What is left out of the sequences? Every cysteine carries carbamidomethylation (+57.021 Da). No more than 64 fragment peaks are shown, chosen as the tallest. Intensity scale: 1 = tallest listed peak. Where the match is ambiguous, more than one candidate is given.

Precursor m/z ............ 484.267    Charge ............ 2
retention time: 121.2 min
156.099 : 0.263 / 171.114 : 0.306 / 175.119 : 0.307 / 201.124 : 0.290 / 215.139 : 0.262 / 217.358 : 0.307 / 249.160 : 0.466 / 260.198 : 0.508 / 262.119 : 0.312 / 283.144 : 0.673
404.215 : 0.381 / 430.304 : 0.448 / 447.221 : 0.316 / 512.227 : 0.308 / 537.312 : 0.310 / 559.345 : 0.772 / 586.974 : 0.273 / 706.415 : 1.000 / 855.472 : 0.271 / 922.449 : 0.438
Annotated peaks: 260.198 = y2, 262.119 = b3, 430.304 = y4, 447.221 = int. FEGI, 559.345 = y5, 706.415 = y6
Putative peptide: GGFFEGILK
Conf.: almost certain, 99%
Modifications: none | Taxon: Aquifex aeolicus

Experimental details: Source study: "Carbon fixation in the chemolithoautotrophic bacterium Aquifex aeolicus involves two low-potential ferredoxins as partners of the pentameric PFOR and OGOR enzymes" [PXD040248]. Biological source: Aquifex aeolicus. The sample: strain: VF5; material: cells; medium: SME mineral medium with H2/CO2 and thiosulfate; time: late exponential phase; extract: soluble fraction. Protease for the digest: trypsin. Instrument used: Q Exactive. Fragmentation used: HCD.